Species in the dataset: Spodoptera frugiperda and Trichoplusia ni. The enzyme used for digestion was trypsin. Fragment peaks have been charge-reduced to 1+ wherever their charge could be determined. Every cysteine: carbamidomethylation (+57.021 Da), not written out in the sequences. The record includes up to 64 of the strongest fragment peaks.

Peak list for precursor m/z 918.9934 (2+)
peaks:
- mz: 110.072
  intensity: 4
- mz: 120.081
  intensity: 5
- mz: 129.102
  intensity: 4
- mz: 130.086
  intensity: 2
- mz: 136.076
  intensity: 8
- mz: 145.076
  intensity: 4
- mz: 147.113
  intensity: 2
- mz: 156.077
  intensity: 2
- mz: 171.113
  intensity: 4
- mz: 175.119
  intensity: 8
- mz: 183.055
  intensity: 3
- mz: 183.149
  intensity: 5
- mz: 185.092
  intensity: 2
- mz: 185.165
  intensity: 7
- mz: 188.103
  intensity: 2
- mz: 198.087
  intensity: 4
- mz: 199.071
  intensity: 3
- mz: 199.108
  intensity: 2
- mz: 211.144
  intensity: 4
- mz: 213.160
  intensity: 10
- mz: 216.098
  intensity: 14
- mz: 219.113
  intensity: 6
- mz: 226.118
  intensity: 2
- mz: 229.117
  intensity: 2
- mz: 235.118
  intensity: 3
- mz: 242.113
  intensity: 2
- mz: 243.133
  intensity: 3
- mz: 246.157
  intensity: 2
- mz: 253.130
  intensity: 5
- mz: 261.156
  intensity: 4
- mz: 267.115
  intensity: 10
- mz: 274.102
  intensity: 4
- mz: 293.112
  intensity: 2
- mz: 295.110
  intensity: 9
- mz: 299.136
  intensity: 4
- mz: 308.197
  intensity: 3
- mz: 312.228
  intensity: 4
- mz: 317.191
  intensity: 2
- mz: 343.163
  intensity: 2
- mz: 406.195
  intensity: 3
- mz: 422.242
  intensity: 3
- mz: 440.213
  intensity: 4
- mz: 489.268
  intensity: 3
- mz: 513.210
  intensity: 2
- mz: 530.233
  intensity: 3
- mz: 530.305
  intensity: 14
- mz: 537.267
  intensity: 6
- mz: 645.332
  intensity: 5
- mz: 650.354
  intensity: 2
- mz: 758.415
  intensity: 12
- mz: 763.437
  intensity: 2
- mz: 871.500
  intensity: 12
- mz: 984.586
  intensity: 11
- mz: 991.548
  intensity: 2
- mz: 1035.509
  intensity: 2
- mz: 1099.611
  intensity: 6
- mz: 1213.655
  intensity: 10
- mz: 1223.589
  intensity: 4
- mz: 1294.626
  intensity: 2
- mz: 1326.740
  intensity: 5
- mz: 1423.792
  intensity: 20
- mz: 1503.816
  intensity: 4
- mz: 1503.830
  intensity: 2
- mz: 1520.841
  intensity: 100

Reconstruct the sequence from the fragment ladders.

The precursor, m/z 918.9934 with charge state 2+, has neutral mass 1835.972 Da.

Starting from water plus a proton (19.018), the y series reads from the C-terminus:
y1 175.119: +156.101 = R
y2 246.157: +71.038 = A
y3 317.191: +71.034 = A
y5 530.305: +213.114 = a gap that could be G + R, or N + V
y6 645.332: +115.027 = D
y7 758.415: +113.083 = L/I
y8 871.500: +113.085 = L/I
y9 984.586: +113.086 = L/I
y10 1099.611: +115.025 = D
y11 1213.655: +114.044 = N
y12 1326.740: +113.085 = L/I
y13 1423.792: +97.052 = P
y14 1520.841: +97.049 = P
Remaining mass between the last y ion and MH+: 316.14 = a gap that could be C(+57.02) + R

What the steps support is (316.14 Da)PPLNDLLLD(213.114 Da)AAR; they leave the rest open. Read L as L or I.

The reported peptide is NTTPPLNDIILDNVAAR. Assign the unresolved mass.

The gap of 316.14 is NTT, calculated 316.138.
The gap of 213.114 is NV, calculated 213.111.
Whole peptide: calculated 1835.974 Da, measured 1835.972.

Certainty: 0.99
Interpreted peaks:
m/z 171.113: internal VA
m/z 175.119: y1
m/z 183.149: internal PL-CO
m/z 188.103: a2
m/z 198.087: b2-H2O
m/z 199.071: b2-NH3
m/z 199.108: internal TP
m/z 211.144: internal PL
m/z 216.098: b2
m/z 229.117: internal DI
m/z 246.157: y2
m/z 299.136: b3-H2O
m/z 308.197: internal PPL
m/z 317.191: y3
m/z 343.163: internal LND
m/z 422.242: internal PPLN
m/z 440.213: internal PLND
m/z 530.305: y5
m/z 537.267: internal PPLND
m/z 645.332: y6
m/z 650.354: internal PPLNDI
m/z 758.415: y7
m/z 871.500: y8
m/z 984.586: y9
m/z 1099.611: y10
m/z 1213.655: y11
m/z 1326.740: y12
m/z 1423.792: y13
m/z 1503.816: y14-NH3
m/z 1520.841: y14